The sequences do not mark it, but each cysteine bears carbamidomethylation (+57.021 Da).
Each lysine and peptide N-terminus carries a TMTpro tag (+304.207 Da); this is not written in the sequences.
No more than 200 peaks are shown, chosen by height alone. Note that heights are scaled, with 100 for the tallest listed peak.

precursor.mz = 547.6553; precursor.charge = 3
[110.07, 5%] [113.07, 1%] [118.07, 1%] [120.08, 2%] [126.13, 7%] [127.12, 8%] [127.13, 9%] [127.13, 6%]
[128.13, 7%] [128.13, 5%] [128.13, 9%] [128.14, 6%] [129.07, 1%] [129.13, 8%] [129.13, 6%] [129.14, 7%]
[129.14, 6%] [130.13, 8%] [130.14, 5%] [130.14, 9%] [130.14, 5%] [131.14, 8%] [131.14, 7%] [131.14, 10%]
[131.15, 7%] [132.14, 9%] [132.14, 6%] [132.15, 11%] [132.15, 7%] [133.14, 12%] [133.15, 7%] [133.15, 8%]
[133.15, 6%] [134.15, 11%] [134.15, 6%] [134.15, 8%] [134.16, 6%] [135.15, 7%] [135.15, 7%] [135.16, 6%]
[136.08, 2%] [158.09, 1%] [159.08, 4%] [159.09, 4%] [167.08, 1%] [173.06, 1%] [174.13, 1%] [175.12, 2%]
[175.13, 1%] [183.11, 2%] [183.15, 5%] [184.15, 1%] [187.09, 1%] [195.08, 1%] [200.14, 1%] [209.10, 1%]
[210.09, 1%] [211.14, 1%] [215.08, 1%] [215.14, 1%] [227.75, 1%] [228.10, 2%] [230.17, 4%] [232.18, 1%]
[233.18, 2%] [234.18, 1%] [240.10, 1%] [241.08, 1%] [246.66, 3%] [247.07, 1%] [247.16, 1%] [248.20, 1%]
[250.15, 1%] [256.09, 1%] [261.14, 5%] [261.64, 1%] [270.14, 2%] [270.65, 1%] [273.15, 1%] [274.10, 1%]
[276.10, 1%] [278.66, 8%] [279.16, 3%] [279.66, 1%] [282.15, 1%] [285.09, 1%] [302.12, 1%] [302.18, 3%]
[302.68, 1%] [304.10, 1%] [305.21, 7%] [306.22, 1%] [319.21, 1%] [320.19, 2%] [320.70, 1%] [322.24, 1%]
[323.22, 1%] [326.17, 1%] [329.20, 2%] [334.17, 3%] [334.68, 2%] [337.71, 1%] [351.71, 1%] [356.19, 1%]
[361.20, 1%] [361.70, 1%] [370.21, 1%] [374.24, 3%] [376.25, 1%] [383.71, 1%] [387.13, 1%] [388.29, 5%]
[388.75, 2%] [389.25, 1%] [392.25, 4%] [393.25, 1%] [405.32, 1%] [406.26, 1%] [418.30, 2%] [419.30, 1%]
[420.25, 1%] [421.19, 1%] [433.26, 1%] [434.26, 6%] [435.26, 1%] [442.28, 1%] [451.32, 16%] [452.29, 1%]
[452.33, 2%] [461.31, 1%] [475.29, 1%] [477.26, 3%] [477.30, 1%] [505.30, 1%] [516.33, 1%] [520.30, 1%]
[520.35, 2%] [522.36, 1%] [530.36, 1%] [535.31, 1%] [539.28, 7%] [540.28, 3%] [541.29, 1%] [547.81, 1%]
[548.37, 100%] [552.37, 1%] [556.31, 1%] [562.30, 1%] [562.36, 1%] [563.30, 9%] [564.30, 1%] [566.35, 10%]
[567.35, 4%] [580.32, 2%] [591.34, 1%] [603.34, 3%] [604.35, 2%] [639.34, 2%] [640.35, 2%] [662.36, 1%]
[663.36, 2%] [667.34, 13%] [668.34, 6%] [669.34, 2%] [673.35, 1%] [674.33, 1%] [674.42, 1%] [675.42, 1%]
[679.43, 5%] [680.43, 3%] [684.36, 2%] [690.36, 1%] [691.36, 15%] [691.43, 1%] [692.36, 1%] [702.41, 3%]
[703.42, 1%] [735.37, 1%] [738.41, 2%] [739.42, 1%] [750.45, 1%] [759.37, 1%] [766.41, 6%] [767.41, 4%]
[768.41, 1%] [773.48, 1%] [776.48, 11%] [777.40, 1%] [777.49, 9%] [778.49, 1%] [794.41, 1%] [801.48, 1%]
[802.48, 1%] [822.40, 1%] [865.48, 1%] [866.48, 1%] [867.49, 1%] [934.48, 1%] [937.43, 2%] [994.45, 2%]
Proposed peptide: SM(+15.99)QVVPLDK
Estimated probability: 0.99
Alternatives: -
Mods: oxidation on M2
Elemental formula: C60[13C]14H127N13[15N]4O21S
Mass error: -1.4 ppm
Bond coverage: 8 of 8
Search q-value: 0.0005
Neutral mass: 1639.944 Da
Residues whose order the peaks leave open: none
Fragment ions: 126.13 tag reporter, 127.12 tag reporter, 127.13 tag reporter, 127.13 tag reporter, 128.13 tag reporter, 128.13 tag reporter, 128.13 tag reporter, 128.14 tag reporter, 129.13 tag reporter, 129.13 tag reporter, 129.14 tag reporter, 129.14 tag reporter, 130.13 tag reporter, 130.14 tag reporter, 130.14 tag reporter, 130.14 tag reporter, 131.14 tag reporter, 131.14 tag reporter, 131.14 tag reporter, 131.15 tag reporter, 132.14 tag reporter, 132.14 tag reporter, 132.15 tag reporter, 132.15 tag reporter, 133.14 tag reporter, 133.15 tag reporter, 133.15 tag reporter, 133.15 tag reporter, 134.15 tag reporter, 134.15 tag reporter, 134.15 tag reporter, 134.16 tag reporter, 135.15 tag reporter, 135.15 tag reporter, 135.16 tag reporter, 305.21 intact tag, 306.22 intact tag isotope, 326.17 internal-PLD, 388.75 y4++, 389.25 y4++ isotope, 392.25 b1, 393.25 b1 isotope, 451.32 y1, 452.33 y1 isotope, 475.29 b2-CH4SO, 539.28 b2, 540.28 b2 isotope, 541.29 b2 2nd isotope, 566.35 y2, 567.35 y2 isotope, 603.34 b3-CH4SO, 604.35 b3-CH4SO isotope, 639.34 a3, 640.35 a3 isotope, 667.34 b3, 668.34 b3 isotope, 679.43 y3, 680.43 y3 isotope, 702.41 b4-CH4SO, 703.42 b4-CH4SO isotope, 738.41 a4, 739.42 a4 isotope, 766.41 b4, 767.41 b4 isotope, 768.41 b4 2nd isotope, 776.48 y4, 777.49 y4 isotope, 778.49 y4 2nd isotope, 801.48 b5-CH4SO, 865.48 b5, 866.48 b5 isotope, 867.49 b5 2nd isotope

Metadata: Species of origin: Homo sapiens. Digestion protease: trypsin. Precursors were fragmented using HCD.